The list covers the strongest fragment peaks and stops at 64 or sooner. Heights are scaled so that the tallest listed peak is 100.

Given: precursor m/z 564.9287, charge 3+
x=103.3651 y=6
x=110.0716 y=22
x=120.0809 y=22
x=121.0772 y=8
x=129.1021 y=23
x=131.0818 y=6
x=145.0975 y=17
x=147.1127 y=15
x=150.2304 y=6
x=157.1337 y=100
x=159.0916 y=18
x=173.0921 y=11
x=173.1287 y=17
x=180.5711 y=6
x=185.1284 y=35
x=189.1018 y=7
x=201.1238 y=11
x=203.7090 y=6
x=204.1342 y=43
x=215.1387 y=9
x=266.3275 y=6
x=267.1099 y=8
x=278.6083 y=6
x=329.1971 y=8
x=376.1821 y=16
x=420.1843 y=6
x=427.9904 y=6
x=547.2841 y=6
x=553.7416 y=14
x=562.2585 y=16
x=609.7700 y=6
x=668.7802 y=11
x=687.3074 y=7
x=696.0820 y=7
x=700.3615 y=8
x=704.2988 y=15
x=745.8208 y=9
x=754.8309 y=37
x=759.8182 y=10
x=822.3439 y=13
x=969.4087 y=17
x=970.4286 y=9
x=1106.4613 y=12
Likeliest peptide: ALTATEHFEMWGDGK (firm)
PTMs: none | Chemical formula: C75H109N19O24S | Calculated mass: 1691.7614 Da | Bond coverage: 10 of 14 | Protein: NAD-dependent epimerase/dehydratase domain-containing protein (LOC112276157, A9TIB8) | Stretches of unproven order: A1-L2, T5-E6, E9-M10, G12-D13
Marked peaks:
x=103.3651 y=6 [n/a]
x=110.0716 y=22 [H immonium]
x=120.0809 y=22 [F immonium]
x=121.0772 y=8 [n/a]
x=129.1021 y=23 [y(1)-H2O]
x=131.0818 y=6 [n/a]
x=145.0975 y=17 [int. TA-CO]
x=147.1127 y=15 [y(1)]
x=150.2304 y=6 [n/a]
x=157.1337 y=100 [a(2)]
x=159.0916 y=18 [W immonium]
x=173.0921 y=11 [int. TA]
x=173.1287 y=17 [n/a]
x=180.5711 y=6 [n/a]
x=185.1284 y=35 [b(2)]
x=189.1018 y=7 [n/a]
x=201.1238 y=11 [n/a]
x=203.7090 y=6 [n/a]
x=204.1342 y=43 [y(2)]
x=215.1387 y=9 [int. LT]
x=266.3275 y=6 [n/a]
x=267.1099 y=8 [int. EH]
x=278.6083 y=6 [n/a]
x=329.1971 y=8 [n/a]
x=376.1821 y=16 [y(4)]
x=420.1843 y=6 [n/a]
x=427.9904 y=6 [n/a]
x=547.2841 y=6 [n/a]
x=553.7416 y=14 [y(9) 2+]
x=562.2585 y=16 [y(5)]
x=609.7700 y=6 [n/a]
x=668.7802 y=11 [y(11) 2+]
x=687.3074 y=7 [n/a]
x=696.0820 y=7 [n/a]
x=700.3615 y=8 [n/a]
x=704.2988 y=15 [y(12) 2+]
x=745.8208 y=9 [y(13)-H2O 2+]
x=754.8309 y=37 [y(13) 2+]
x=759.8182 y=10 [n/a]
x=822.3439 y=13 [y(7)]
x=969.4087 y=17 [y(8)]
x=970.4286 y=9 [n/a]
x=1106.4613 y=12 [y(9)]

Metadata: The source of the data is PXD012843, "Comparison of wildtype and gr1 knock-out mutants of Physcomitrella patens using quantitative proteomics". The sample material stems from Physcomitrium patens. Conditions of this sample: material: protonema; treatment: high light; time: 1 h; mixed genotypes: wild type background (plastid roGFP2 sensor line) and gr1 knockout. Proteolysis was carried out with trypsin. Mass spectrometer Q Exactive, fragmentation HCD.